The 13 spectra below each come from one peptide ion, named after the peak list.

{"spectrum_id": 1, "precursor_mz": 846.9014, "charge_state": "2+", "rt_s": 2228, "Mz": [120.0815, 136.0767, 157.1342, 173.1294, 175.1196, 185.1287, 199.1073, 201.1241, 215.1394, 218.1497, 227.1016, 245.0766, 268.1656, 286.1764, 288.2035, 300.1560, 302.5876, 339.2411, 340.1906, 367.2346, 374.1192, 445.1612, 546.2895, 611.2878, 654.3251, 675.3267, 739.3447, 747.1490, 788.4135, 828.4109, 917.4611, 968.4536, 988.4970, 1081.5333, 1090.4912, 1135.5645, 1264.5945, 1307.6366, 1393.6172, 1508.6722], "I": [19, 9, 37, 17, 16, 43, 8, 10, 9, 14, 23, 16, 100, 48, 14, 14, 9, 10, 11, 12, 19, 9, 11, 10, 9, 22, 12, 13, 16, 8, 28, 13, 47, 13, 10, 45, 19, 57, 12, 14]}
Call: LADEEFAELEEEIR
Chance of being right: 99%
Peak assignments: immonium F (120.08) | a2 (157.13) | y1 (175.12) | b2 (185.13) | int DE (245.08) | y2 (288.20) | b3 (300.16) | int DEE (374.12) | y4 (546.29) | y5 (675.33) | y6 (788.41) | y7 (917.46) | y8 (988.50) | y9 (1135.56) | y10 (1264.59) | y12 (1508.67)

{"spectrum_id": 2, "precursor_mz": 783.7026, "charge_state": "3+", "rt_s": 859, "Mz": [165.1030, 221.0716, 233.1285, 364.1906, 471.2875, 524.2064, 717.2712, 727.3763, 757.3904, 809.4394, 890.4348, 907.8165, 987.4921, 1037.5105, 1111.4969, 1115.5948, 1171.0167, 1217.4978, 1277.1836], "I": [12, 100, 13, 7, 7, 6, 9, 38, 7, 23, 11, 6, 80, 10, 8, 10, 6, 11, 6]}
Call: FQSGHC(cam)ETSSLKPYPETQPR
Chance of being right: 90%
Peak assignments: y6^2 (364.19) | b6 (717.27) | y6 (727.38) | y7 (890.43) | y8 (987.49) | y9 (1115.59) | b11-17 (1217.50)

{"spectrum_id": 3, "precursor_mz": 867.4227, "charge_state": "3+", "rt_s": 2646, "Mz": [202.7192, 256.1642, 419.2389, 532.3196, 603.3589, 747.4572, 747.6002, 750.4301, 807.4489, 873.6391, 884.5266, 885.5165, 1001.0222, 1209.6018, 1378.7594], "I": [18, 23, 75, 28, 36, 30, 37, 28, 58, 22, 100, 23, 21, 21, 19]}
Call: AALVSSAAGTEGNFDSEWGFALPFR
Chance of being right: 90%
Peak assignments: b3 (256.16) | y3 (419.24) | y4 (532.32) | y5 (603.36) | y6 (750.43) | y7 (807.45) | y10 (1209.60)

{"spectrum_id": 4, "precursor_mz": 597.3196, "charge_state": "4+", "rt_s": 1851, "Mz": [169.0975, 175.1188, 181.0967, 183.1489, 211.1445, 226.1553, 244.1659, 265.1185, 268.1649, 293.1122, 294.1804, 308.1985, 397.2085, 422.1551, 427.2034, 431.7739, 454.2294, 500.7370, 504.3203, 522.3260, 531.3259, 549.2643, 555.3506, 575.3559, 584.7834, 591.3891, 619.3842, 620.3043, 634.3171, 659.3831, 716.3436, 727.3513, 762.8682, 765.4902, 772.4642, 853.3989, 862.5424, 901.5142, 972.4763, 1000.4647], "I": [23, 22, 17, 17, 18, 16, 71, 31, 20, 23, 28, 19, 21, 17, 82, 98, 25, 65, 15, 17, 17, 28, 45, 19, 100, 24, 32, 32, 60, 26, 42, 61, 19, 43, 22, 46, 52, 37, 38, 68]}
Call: REAEMVHFPAVEGAPPLPTIPK
Chance of being right: 99%
Peak assignments: int PA (169.10) | int PL-28 (183.15) | int PL (211.14) | y2-18 (226.16) | y2 (244.17) | int PAV (268.16) | int PPL (308.20) | int PAVE (397.21) | b7^2 (427.20) | y8^2 (431.77) | int PAVEG (454.23) | b8^2 (500.74) | int PLPTI (522.33) | b9^2 (549.26) | y5 (555.35) | b10^2 (584.78) | int PPLPTI (619.38) | b11^2 (634.32) | b6 (716.34) | b13^2 (727.35) | b14^2 (762.87) | y7 (765.49) | b7 (853.40) | y8 (862.54) | a8 (972.48) | b8 (1000.46)

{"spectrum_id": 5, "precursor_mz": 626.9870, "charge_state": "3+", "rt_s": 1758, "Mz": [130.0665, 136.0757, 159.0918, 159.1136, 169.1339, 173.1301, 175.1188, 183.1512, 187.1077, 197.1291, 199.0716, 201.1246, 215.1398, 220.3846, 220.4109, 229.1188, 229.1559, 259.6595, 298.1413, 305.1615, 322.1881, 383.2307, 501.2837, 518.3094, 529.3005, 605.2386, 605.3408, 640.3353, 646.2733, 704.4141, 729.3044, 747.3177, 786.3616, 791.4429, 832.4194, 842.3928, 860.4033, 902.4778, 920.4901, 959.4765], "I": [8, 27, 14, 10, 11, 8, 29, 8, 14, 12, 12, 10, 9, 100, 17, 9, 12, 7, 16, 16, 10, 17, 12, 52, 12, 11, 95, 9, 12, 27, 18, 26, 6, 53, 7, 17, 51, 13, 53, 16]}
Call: DSEKGETLVESVSPVFR
Chance of being right: 99%
Peak assignments: int SV-28 (159.11) | int PV-28 (169.13) | y1 (175.12) | int SV (187.11) | int PV (197.13) | int VE-28 (201.12) | int TL (215.14) | int VE (229.12) | y4^2 (259.66) | y2-17 (305.16) | y2 (322.19) | int VSPV (383.23) | y4-17 (501.28) | y4 (518.31) | y5 (605.34) | b6 (646.27) | y6 (704.41) | b7-18 (729.30) | b7 (747.32) | y7 (791.44) | b8-18 (842.39) | b8 (860.40) | y8-18 (902.48) | y8 (920.49) | b9 (959.48)

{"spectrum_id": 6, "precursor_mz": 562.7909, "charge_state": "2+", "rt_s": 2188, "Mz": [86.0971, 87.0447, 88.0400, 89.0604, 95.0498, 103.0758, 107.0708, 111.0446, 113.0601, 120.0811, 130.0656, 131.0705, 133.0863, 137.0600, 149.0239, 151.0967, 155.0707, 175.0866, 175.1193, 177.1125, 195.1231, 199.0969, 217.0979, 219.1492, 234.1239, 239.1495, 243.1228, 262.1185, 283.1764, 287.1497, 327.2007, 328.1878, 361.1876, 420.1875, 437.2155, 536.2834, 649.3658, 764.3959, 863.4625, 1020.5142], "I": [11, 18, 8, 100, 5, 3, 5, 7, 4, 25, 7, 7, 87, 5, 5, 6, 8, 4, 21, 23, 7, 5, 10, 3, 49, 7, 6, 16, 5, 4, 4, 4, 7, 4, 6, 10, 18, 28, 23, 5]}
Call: NFVDIVFDR
Chance of being right: 99%
Peak assignments: immonium L/I (86.10) | immonium D (88.04) | immonium F (120.08) | y1 (175.12) | a2 (234.12) | b2 (262.12) | int VDI (328.19) | b3 (361.19) | y3-17 (420.19) | y3 (437.22) | y4 (536.28) | y5 (649.37) | y6 (764.40) | y7 (863.46)

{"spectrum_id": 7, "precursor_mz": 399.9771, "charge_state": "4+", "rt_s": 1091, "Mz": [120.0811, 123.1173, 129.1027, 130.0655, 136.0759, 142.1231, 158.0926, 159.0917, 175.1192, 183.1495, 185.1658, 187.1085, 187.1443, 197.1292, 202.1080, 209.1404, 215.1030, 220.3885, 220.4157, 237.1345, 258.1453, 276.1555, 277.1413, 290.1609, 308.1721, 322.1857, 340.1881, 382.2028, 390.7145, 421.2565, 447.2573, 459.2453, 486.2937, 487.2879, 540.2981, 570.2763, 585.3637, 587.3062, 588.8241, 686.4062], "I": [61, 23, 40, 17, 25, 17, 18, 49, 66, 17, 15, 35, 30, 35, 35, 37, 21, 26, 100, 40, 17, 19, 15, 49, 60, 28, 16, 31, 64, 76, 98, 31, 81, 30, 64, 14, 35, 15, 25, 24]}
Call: HVALPWLHRPTNR
Chance of being right: 99%
Peak assignments: y1-17 (158.09) | immonium W (159.09) | y1 (175.12) | a2 (209.14) | b2 (237.13) | b3-18 (290.16) | b3 (308.17) | y5^2 (322.19) | y6-17^2 (382.20) | y6^2 (390.71) | b4 (421.26) | y7^2 (447.26) | y8^2 (540.30) | y9^2 (588.82)

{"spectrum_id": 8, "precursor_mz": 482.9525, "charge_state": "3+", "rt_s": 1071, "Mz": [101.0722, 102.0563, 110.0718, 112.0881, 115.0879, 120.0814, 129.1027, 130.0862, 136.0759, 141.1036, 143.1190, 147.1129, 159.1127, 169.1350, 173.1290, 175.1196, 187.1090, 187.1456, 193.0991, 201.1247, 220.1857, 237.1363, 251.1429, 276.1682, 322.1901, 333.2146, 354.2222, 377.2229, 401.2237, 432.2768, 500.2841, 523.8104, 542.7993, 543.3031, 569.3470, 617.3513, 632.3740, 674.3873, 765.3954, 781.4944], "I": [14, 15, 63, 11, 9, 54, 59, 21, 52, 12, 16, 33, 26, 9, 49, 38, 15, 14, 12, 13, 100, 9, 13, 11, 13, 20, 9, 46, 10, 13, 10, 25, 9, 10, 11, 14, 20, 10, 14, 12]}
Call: VSTLHQLVHVSVK
Chance of being right: 99%
Peak assignments: immonium Q (101.07) | immonium H (110.07) | y1-18 (129.10) | y1-17 (130.09) | y1 (147.11) | a2 (159.11) | b2 (187.11) | y5-18^2 (276.17) | y3 (333.21) | y4 (432.28) | y9^2 (523.81) | y5 (569.35) | y12^2 (674.39) | y7 (781.49)

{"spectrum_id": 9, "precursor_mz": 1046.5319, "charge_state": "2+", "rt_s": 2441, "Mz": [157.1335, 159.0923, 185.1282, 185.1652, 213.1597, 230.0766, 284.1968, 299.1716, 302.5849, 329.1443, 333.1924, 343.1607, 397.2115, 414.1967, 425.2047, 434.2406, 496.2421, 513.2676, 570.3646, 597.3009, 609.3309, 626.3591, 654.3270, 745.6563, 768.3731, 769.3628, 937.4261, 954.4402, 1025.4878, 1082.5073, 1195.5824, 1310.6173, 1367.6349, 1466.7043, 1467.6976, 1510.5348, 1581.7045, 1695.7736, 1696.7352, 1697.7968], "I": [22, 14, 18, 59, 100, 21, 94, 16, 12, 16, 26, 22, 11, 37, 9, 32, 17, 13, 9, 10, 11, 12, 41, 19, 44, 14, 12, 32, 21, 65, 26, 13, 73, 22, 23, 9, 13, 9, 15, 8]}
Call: LVALNDVGDLGAWNGYTWK
Chance of being right: 99%
Peak assignments: int AL-28 (157.13) | immonium W (159.09) | int AL (185.13) | a2 (185.17) | b2 (213.16) | int ND (230.08) | b3 (284.20) | int ALN (299.17) | int NDV (329.14) | y2 (333.19) | int LND (343.16) | int ALND (414.20) | y3 (434.24) | y4 (597.30) | b6-17 (609.33) | b6 (626.36) | y5 (654.33) | y6 (768.37) | y7-17 (937.43) | y7 (954.44) | y8 (1025.49) | y9 (1082.51) | y10 (1195.58) | y11 (1310.62) | y12 (1367.63) | y13 (1466.70) | y13 13C (1467.70) | y15 (1695.77)

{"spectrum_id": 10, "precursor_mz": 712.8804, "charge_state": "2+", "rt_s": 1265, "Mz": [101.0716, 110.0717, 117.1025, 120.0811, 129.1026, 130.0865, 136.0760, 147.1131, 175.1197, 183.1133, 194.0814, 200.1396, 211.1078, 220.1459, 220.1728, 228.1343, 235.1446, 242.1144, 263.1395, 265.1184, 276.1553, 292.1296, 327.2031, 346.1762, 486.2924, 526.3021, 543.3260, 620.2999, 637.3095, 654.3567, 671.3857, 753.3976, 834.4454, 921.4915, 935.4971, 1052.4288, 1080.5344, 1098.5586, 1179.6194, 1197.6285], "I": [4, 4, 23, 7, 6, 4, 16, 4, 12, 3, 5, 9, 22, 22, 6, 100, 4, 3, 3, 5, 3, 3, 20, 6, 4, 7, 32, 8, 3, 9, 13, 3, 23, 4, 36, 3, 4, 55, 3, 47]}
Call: VQVYTYQPATVR
Chance of being right: 99%
Peak assignments: immonium Q (101.07) | immonium Y (136.08) | y1 (175.12) | a2 (200.14) | b2-17 (211.11) | b2 (228.13) | int VY-28 (235.14) | int VY (263.14) | int YT (265.12) | int YQ (292.13) | b3 (327.20) | y5-17 (526.30) | y5 (543.33) | y6-17 (654.36) | y6 (671.39) | y7 (834.45) | y8 (935.50) | y9 (1098.56) | y10-18 (1179.62) | y10 (1197.63)

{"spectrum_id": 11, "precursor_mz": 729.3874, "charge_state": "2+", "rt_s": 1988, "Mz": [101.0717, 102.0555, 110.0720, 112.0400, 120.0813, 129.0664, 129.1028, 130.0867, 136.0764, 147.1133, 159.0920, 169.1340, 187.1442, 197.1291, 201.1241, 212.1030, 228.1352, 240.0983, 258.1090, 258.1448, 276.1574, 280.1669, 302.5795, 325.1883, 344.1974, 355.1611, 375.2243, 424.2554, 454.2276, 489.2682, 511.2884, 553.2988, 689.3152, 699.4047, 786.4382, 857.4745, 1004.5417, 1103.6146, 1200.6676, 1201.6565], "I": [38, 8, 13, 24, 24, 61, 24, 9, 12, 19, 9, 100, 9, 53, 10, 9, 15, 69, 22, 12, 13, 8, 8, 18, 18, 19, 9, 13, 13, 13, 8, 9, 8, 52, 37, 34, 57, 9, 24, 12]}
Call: (ac)-SQPVFASPLNVEK
Chance of being right: 99%
Peak assignments: immonium Q (101.07) | a1 (102.06) | immonium F (120.08) | y1-18 (129.10) | y1-17 (130.09) | y1 (147.11) | int PV-28 (169.13) | int PV (197.13) | int LN (228.14) | b2-18 (240.10) | b2 (258.11) | y2-18 (258.14) | y2 (276.16) | int QPV (325.19) | int PVF (344.20) | b3 (355.16) | y3 (375.22) | int PLNV (424.26) | b4 (454.23) | y4 (489.27) | int PLNVE (553.30) | y6 (699.40) | y7 (786.44) | y8 (857.47) | y9 (1004.54) | y10 (1103.61) | y11 (1200.67)

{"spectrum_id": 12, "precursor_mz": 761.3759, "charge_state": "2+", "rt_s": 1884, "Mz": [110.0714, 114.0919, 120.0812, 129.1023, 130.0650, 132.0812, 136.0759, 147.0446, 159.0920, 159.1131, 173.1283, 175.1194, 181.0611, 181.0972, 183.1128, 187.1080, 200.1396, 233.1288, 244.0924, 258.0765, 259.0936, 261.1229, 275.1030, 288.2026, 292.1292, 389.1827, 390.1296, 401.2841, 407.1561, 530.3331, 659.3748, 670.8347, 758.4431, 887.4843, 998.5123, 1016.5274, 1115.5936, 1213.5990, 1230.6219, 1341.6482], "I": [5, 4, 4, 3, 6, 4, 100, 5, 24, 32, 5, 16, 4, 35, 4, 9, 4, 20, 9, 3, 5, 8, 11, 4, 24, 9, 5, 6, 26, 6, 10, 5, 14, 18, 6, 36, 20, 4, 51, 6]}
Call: YQDVEEVEEIIR
Chance of being right: 99%
Peak assignments: immonium Y (136.08) | y1 (175.12) | int QD (244.09) | int EE (259.09) | b2-17 (275.10) | y2 (288.20) | b2 (292.13) | b3-17 (390.13) | y3 (401.28) | b3 (407.16) | y4 (530.33) | y5 (659.37) | y11-18^2 (670.83) | y6 (758.44) | y7 (887.48) | y8-18 (998.51) | y8 (1016.53) | y9 (1115.59) | y10-17 (1213.60) | y10 (1230.62) | y11-17 (1341.65)

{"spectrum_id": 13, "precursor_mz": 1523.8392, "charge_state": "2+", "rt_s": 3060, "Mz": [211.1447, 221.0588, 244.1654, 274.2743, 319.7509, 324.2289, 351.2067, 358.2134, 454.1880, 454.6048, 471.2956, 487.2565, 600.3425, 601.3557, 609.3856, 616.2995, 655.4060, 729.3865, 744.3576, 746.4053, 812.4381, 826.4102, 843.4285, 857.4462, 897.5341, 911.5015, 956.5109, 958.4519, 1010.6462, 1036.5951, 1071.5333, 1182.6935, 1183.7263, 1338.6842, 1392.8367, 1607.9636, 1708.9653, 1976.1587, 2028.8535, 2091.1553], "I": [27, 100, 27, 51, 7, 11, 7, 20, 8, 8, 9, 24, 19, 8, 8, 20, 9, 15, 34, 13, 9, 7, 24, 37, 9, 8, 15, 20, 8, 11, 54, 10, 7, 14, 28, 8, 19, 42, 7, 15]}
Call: IPIFEEQVDPAVTSQPLTALLEQLGIPK
Chance of being right: 99%
Peak assignments: b2 (211.14) | y2 (244.17) | b3 (324.23) | int PIF (358.21) | b4 (471.30) | int PIFE (487.26) | b5 (600.34) | int PIFEE (616.30) | y6 (655.41) | b6 (729.39) | int PIFEEQ (744.36) | b7 (857.45) | y8 (897.53) | b8 (956.51) | b9 (1071.53) | y11 (1182.69) | b12 (1338.68) | y13 (1392.84) | y15 (1607.96) | y16 (1708.97) | y19 (1976.16) | y20 (2091.16)

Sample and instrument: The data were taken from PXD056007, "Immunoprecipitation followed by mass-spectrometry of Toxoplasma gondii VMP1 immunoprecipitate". The biological source of the sample is Toxoplasma gondii RH. Experimental condition: strain: RH TIR1; material: tachyzoites grown in human foreskin fibroblasts; genotype: VMP1 auxin-inducible degron, HA-tagged; treatment: no auxin (IAA); time: 48 h post-infection; extract: anti-HA immunoprecipitate. The peptides come from proteins digested with trypsin. The spectra come from Q Exactive HF, and fragmentation was by HCD.